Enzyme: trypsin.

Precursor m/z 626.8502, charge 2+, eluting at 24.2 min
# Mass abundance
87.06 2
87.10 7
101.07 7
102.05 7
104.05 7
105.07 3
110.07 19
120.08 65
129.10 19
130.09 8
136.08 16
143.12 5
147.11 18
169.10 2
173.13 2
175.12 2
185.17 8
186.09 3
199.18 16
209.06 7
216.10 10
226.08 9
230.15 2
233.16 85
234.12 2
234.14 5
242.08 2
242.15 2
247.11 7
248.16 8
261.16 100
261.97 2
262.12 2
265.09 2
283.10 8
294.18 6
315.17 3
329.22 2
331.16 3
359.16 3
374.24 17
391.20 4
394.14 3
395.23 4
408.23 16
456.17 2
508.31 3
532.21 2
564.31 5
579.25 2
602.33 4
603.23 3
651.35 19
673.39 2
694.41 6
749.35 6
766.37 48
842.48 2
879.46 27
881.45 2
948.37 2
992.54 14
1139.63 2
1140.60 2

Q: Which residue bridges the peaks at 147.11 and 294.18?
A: The two peaks differ by 147.07; this matches phenylalanine (F), residue mass 147.07.

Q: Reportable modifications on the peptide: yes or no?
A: Yes, the peptide is modified: deamidation on N5.

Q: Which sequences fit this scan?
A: IFLIN[Deamidated]SGVNFK
How sure: 99%
Not ruled out: none

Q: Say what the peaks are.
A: b2 261.16 | a2 233.16 | Imm-F 120.08 | y7 766.37 | y8 879.46 | y1-H2O 129.10 | y6 651.35 | y1 147.11 | b3 374.24 | y3 408.23 | y9 992.54 | y1-NH3 130.09 | y7-NH3 749.35 | y2 294.18 | y5 564.31 | y3-NH3 391.20 | int(N[Deamidated]SGV) 359.16 | Imm-N 87.06 | int(NF) 262.12 | int(NF-CO) 234.12